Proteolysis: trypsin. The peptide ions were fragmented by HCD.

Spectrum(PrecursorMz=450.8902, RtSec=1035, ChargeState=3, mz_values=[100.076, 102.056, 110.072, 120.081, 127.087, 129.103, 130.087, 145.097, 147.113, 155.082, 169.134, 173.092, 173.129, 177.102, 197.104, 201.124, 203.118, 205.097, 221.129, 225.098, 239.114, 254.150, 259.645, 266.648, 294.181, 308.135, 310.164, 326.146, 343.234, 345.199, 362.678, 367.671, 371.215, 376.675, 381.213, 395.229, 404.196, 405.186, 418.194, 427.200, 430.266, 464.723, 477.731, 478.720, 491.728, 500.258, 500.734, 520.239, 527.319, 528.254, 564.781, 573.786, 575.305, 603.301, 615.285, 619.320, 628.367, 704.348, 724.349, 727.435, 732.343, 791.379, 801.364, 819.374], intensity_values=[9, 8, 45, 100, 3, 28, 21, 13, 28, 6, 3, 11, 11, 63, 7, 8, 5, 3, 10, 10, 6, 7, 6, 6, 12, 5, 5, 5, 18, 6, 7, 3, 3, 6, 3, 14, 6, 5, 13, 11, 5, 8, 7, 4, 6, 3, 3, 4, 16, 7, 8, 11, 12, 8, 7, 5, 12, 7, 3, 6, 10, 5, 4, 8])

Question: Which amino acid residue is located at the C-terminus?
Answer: K, lysine.

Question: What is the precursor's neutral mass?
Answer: Subtract 1.00728 from the m/z and multiply the result by 3: 1349.649 Da.

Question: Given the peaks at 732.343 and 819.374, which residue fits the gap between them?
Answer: That is a gap of 87.031, so it matches serine (S) (residue mass 87.032).

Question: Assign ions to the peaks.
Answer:
147.113,y1
294.181,y2
395.229,y3
266.648,y4^2+
619.320,y5
310.164,y5^2+
573.786,y11^2+
205.097,b2
603.301,b7
732.343,b8
819.374,b9
478.720,b10^2+
129.103,y1-18
130.087,y1-17
564.781,y11-18^2+
801.364,b9-18
520.239,b11-18^2+
177.102,a2
575.305,a7
704.348,a8
791.379,a9
197.104,internal SH-28
225.098,internal SH
239.114,internal HT
308.135,internal SHT-18
326.146,internal SHT
102.056,imm E
110.072,imm H
120.081,imm F

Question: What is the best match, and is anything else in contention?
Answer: GFGRGGAESHTFK [99%]

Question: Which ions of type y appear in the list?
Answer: y1, y2, y3, y4, y5 and y11.

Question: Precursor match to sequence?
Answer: We calculate m/z 450.8898, so the error is +0.8 ppm.

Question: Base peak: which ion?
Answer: The m/z 120.081 peak is imm F, meaning the immonium ion of phenylalanine.

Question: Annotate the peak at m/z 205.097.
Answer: m/z 205.097 is assigned as b2, that is, the first 2 residues (GF), charge 1+.